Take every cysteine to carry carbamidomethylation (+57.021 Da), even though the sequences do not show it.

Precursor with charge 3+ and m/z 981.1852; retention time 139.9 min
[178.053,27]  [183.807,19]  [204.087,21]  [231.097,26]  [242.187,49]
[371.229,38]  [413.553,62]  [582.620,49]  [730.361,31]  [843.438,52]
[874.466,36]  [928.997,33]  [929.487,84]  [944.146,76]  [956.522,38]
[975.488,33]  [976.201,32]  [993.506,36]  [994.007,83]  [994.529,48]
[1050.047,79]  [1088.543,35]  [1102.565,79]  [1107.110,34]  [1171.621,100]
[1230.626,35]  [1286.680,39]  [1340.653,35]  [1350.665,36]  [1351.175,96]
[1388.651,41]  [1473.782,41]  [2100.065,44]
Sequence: IKEETEIIEGEVVEIQIDRPATGTGSK, 90%
Modified residues: none; Chemical formula: C126H213N33O47; Calculated mass: 2940.5292 Da; Precursor mass error: +1.6 ppm; Backbone bonds with an ion: 9 of 26; From protein: RuvB-like 2 (Ruvbl2, Q9WTM5); Protein's organism: Mus musculus; Measured neutral mass: 2940.534 Da
Identified fragments:
[178.053,27] [unassigned]  [183.807,19] [unassigned]  [204.087,21] [unassigned]  [231.097,26] [unassigned]  [242.187,49] [b2]
[371.229,38] [b3]  [413.553,62] [unassigned]  [582.620,49] [unassigned]  [730.361,31] [b6]  [843.438,52] [b7]
[874.466,36] [y9]  [928.997,33] [y18++]  [929.487,84] [unassigned]  [944.146,76] [unassigned]  [956.522,38] [b8]
[975.488,33] [parent-NH3+++]  [976.201,32] [unassigned]  [993.506,36] [y19++]  [994.007,83] [y19++ 13C]  [994.529,48] [unassigned]
[1050.047,79] [y20++]  [1088.543,35] [unassigned]  [1102.565,79] [y11]  [1107.110,34] [unassigned]  [1171.621,100] [unassigned]
[1230.626,35] [y12]  [1286.680,39] [unassigned]  [1340.653,35] [unassigned]  [1350.665,36] [y25++]  [1351.175,96] [y25++ 13C]
[1388.651,41] [unassigned]  [1473.782,41] [unassigned]  [2100.065,44] [unassigned]

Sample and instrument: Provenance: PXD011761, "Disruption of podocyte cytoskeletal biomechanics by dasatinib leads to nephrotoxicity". Material from Mus musculus was analysed. Recorded for this sample: strain: conditionally immortalized mouse podocyte line; material: differentiated podocytes (cultured cells); treatment: dasatinib; dose: 2 µM; time: 1 h treatment; extract: phosphotyrosine immunoprecipitation, in-gel trypsin digest. Proteins were subjected to digestion with trypsin. Spectra were acquired on Q Exactive.